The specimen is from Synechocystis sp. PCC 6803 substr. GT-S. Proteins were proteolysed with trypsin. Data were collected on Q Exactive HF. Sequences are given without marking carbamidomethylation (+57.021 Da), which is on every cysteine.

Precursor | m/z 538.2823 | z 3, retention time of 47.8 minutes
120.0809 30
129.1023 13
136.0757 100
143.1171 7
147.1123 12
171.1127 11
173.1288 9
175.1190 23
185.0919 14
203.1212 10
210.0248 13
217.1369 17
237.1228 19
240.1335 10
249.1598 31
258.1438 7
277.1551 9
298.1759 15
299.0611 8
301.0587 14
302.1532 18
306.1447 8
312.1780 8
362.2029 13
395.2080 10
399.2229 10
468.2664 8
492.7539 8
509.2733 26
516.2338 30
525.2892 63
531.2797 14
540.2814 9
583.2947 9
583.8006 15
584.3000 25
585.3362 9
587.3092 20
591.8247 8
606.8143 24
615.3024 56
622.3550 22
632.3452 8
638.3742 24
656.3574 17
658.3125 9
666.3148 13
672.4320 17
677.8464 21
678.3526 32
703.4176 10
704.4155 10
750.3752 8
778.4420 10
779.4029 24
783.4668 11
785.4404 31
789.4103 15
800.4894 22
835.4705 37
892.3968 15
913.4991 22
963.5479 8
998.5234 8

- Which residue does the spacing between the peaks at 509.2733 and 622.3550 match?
  Subtraction gives 113.0817, which matches the residue mass of leucine or isoleucine (L/I) (113.0841).

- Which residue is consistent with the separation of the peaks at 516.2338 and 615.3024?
  The two peaks differ by 99.0686; this matches valine (V), residue mass 99.0684.

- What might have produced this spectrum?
  1. RNMNVYGGVIFSQK (prob. 99%)

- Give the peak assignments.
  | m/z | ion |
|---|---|
| 120.0809 | imm F |
| 129.1023 | y1-H2O |
| 136.0757 | imm Y |
| 147.1123 | y1 |
| 258.1438 | y2-NH3 |
| 362.2029 | y3 |
| 509.2733 | y4 |
| 516.2338 | b4 |
| 587.3092 | a5 |
| 615.3024 | b5 |
| 622.3550 | y5 |
| 703.4176 | y6-H2O |
| 778.4420 | y7 |
| 835.4705 | y8 |
| 892.3968 | b8 |
| 998.5234 | y9 |

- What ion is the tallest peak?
  The identity of the m/z 136.0757 peak is imm Y: the immonium ion of tyrosine.

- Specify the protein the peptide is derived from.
  Adenylosuccinate lyase (purB, P74384), residues 343 to 356.